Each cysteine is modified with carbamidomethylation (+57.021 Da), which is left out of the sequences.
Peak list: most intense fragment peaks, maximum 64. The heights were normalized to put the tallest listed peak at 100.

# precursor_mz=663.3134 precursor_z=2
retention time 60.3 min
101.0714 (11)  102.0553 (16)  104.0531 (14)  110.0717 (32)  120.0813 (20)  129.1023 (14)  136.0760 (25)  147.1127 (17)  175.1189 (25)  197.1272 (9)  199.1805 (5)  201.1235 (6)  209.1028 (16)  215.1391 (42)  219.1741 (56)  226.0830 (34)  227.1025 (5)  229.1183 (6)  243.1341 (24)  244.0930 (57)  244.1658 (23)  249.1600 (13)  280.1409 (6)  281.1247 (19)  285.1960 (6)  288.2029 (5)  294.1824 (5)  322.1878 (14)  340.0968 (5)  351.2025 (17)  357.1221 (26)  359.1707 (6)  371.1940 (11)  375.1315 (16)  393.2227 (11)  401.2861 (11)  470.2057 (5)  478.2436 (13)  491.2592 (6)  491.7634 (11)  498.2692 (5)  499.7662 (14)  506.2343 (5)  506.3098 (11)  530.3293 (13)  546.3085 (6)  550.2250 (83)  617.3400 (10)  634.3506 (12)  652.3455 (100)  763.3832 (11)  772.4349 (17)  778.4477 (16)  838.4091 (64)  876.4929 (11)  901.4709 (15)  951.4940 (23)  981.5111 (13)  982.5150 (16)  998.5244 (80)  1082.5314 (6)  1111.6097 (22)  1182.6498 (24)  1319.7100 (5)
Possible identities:
#1 ENMLGEPGFGFK | 99%
Bond coverage: 8 of 11
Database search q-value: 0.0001
From protein: Short-chain specific acyl-CoA dehydrogenase, mitochondrial (Arc42, Q9VDT1)
Residues: 244-255
Species: Drosophila melanogaster
Observed mass: 1324.612 Da
Order taken from the database: E1-N2, G5-E6, P7-G8
Peak labels:
a1	102.0553
imm(M)	104.0531
imm(F)	120.0813
y1-H2O	129.1023
y1	147.1127
b2-H2O	226.0830
b2	244.0930
y2	294.1824
y3	351.2025
b3-H2O	357.1221
int(PGFG)	359.1707
b3	375.1315
b4-H2O	470.2057
y4	498.2692
y6	652.3455
y7-H2O	763.3832
y8	838.4091
y9	951.4940
y10	1082.5314

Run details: The biological material was derived from Drosophila melanogaster. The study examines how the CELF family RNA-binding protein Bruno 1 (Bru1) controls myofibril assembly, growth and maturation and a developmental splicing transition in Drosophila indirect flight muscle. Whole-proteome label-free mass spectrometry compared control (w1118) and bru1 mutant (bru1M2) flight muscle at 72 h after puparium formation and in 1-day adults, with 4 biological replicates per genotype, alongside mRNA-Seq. Experimental condition: material: flight muscle. Digested with trypsin. MS2 spectra: HCD, acquired on Q Exactive HF.